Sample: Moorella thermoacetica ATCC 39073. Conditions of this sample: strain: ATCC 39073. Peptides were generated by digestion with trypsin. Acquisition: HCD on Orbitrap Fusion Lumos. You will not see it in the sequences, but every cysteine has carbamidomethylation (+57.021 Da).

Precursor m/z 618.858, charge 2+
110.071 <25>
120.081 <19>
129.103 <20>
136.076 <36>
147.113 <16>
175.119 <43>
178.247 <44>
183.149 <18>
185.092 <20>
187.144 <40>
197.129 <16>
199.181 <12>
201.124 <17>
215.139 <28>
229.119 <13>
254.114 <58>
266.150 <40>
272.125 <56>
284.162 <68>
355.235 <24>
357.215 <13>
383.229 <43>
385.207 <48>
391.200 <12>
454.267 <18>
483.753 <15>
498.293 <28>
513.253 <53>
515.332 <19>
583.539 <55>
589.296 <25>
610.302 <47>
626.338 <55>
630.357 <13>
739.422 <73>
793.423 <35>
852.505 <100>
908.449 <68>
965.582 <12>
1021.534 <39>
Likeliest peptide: (ac)-ATGIILLGHGSR (confidence 99%)
Share of listed intensity explained: 41%; Bond coverage: 6 of 11; Order not shown by the fragments: A1-G3, G8-S11
Assigned peaks:
ion	m/z
y1	175.119
y5	513.253
y6	626.338
y7	739.422
y8	852.505
y9	965.582
b3	272.125
b4	385.207
b5	498.293
b3-H2O	254.114
a4	357.215
immonium H	110.071